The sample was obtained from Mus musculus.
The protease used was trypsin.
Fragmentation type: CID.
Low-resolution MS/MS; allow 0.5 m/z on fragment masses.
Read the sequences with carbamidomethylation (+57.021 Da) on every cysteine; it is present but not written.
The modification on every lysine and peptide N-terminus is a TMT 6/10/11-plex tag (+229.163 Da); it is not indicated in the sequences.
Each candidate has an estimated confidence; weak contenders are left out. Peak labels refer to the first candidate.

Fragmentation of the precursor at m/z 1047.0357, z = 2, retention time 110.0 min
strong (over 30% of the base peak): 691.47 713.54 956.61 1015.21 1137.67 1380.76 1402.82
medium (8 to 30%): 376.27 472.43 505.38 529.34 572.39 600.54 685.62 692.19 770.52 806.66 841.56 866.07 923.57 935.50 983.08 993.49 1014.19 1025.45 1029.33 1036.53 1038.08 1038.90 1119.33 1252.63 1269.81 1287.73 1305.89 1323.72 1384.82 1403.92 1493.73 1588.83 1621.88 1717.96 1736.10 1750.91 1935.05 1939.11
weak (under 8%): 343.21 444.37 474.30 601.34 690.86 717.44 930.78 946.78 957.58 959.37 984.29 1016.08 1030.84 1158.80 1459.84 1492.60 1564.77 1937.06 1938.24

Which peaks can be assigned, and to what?
376.27 y1, 505.38 y2, 691.47 y4, 806.66 y5, 935.50 y6, 1036.53 y7, 1137.67 y8, 1252.63 y9, 1323.72 y10, 1380.76 y11, 690.86 y11++, 1493.73 y12, 1564.77 y13, 1621.88 y14, 1750.91 y15, 343.21 b1, 472.43 b2, 529.34 b3, 600.54 b4, 713.54 b5, 770.52 b6, 841.56 b7, 956.61 b8, 1158.80 b10, 1287.73 b11, 1402.82 b12, 1459.84 b13, 1588.83 b14, 1717.96 b15, 1269.81 b11-H2O, 1384.82 b12-H2O, 444.37 a2, 572.39 a4, 685.62 a5, 1038.08 parent-H2O++, 957.58 b8 isotope, 1403.92 b12 isotope

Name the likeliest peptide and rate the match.
LEGALGADTTEDGEEK - 99%

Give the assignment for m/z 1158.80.
Ion: b10. m/z: 1158.80. Corresponds to the first 10 residues (LEGALGADTT), charge 1+.